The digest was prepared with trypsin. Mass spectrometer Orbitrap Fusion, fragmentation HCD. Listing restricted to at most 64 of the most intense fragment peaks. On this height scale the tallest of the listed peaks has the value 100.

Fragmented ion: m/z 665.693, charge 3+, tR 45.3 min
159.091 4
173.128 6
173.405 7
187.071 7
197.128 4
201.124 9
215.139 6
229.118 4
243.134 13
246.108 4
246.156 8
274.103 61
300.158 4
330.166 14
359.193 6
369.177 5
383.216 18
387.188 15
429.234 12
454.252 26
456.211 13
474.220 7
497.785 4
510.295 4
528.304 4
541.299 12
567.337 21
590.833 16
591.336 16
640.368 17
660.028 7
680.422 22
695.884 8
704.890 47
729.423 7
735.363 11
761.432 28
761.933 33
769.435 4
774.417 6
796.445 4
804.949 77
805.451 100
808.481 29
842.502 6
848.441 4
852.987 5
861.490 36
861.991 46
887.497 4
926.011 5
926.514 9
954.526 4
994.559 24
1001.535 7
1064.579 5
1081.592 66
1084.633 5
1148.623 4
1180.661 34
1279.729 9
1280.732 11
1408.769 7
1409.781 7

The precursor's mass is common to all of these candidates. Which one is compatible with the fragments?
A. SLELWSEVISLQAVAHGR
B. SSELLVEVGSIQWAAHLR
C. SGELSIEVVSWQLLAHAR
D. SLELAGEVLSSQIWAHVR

C

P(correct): 99%
What each peak is: [(246.156, "y2 +AR"), (383.216, "y3 +H"), (454.252, "y4 +A"), (567.337, "y5 +L"), (680.422, "y6 +L"), (808.481, "y7 +Q"), (994.559, "y8 +W"), (497.785, "y8²⁺"), (1081.592, "y9 +S"), (541.299, "y9²⁺"), (1180.661, "y10 +V"), (590.833, "y10²⁺"), (1279.729, "y11 +V"), (640.368, "y11²⁺"), (1408.769, "y12 +E"), (704.890, "y12²⁺"), (761.432, "y13²⁺ +I"), (804.949, "y14²⁺ +S"), (861.490, "y15²⁺ +L"), (926.011, "y16²⁺ +E"), (954.526, "y17²⁺ +G"), (274.103, "b3 +SGE"), (387.188, "b4 +L"), (474.220, "b5 +S"), (695.884, "y12-H2O²⁺"), (369.177, "b4-H2O"), (456.211, "b5-H2O"), (246.108, "a3"), (359.193, "a4"), (173.128, "internal LS-CO"), (187.071, "internal GE"), (201.124, "internal LS"), (215.139, "internal EL-CO"), (229.118, "internal EV"), (243.134, "internal EL"), (300.158, "internal GEL"), (330.166, "internal ELS"), (429.234, "internal SIEV"), (159.091, "immonium W"), (591.336, "y10²⁺ 13C"), (761.933, "y13²⁺ 13C"), (805.451, "y14²⁺ 13C"), (861.991, "y15²⁺ 13C"), (926.514, "y16²⁺ 13C"), (1280.732, "y11 13C"), (1409.781, "y12 13C")]